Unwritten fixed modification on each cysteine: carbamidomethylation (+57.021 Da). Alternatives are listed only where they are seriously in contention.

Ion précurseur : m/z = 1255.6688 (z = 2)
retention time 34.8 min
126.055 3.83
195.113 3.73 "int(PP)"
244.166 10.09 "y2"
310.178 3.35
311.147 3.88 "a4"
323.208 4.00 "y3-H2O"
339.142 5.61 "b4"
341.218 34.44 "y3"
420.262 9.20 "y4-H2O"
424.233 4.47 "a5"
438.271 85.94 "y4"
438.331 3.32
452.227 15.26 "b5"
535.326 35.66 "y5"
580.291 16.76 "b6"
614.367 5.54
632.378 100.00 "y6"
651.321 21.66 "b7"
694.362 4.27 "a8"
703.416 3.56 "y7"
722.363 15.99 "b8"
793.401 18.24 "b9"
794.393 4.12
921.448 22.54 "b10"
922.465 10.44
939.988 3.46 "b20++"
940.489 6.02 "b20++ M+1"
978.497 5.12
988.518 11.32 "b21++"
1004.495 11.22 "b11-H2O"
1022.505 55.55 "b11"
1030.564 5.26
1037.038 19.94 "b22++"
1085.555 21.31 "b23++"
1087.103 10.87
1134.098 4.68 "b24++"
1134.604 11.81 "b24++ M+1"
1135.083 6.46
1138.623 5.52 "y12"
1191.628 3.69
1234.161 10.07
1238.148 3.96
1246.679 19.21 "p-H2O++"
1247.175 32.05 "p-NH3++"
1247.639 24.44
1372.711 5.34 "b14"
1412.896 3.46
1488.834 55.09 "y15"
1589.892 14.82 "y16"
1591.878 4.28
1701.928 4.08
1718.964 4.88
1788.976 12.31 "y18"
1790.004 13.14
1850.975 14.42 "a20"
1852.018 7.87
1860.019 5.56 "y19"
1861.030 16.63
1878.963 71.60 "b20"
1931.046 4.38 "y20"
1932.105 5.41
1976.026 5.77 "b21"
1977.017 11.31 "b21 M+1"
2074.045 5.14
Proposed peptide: GGSHLQAAAQTPPRPGPPSAPPPPPK
ID confidence: near certain
Formula: C112H176N34O32 | Calculated monoisotopic mass: 2509.3190 Da | Error: +1.6 ppm | Bonds covered: 15 of 25 | Measured neutral mass: 2509.323 Da | Order not fixed by the main ion series: G1-H4, P12-R14, P15-S19, P25-K26

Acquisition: Taxon: Homo sapiens. Peptide fragmentation: HCD.